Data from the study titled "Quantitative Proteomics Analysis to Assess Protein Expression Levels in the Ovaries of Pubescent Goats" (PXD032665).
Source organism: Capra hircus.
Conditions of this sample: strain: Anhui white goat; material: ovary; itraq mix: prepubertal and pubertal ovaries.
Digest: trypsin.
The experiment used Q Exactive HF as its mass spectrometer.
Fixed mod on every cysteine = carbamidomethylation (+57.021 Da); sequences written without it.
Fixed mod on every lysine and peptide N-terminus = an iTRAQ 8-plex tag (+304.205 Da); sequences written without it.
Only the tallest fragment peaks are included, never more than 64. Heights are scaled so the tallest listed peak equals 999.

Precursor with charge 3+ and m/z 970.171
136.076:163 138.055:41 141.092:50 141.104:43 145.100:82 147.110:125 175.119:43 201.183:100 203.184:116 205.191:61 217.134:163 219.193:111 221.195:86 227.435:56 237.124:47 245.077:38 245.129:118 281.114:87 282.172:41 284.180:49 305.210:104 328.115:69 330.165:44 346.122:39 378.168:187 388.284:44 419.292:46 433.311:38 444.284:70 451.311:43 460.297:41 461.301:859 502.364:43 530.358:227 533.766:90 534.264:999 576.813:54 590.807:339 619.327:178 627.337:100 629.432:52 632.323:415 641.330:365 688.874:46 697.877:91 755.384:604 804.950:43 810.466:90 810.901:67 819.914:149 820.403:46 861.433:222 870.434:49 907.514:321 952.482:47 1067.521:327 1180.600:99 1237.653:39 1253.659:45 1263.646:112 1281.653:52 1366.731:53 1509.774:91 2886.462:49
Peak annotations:
y2 +FD: 281.114
y3 +P: 378.168
y4 +K: 810.466
y5 +P: 907.514
b5: 952.482
b6 +D: 1067.521
b6^2+: 534.264
b7 +L: 1180.600
b7^2+: 590.807
b8 +T: 1281.653
b8^2+: 641.330
b9^2+ +L: 697.877
b10 +D: 1509.774
b10^2+: 755.384
b11^2+ +E: 819.914
b12^2+ +T: 870.434
y7-NH3^2+: 576.813
y8-NH3: 1253.659
y8-NH3^2+: 627.337
b8-H2O: 1263.646
b8-H2O^2+: 632.323
b9-H2O^2+: 688.874
b11-H2O^2+: 810.901
b12-H2O^2+: 861.433
a1: 433.311
int PF-CO: 217.134
int DE: 245.077
int PF: 245.129
int DET-H2O: 328.115
int DLT: 330.165
int DET: 346.122
int PK-CO: 502.364
int PK: 530.358
int VPK: 629.432
imm. Y: 136.076
intact tag: 305.210
Proposed peptide: RPCFSDLTLDETYVPKPFD, confident
PTMs: only the fixed ones; Elemental formula: C118[13C]14H202N30[15N]2O39S; Bonds covered: 12 of 18; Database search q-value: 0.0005; Order not shown by the fragments: R1-S5, Y13-V14, F18-D19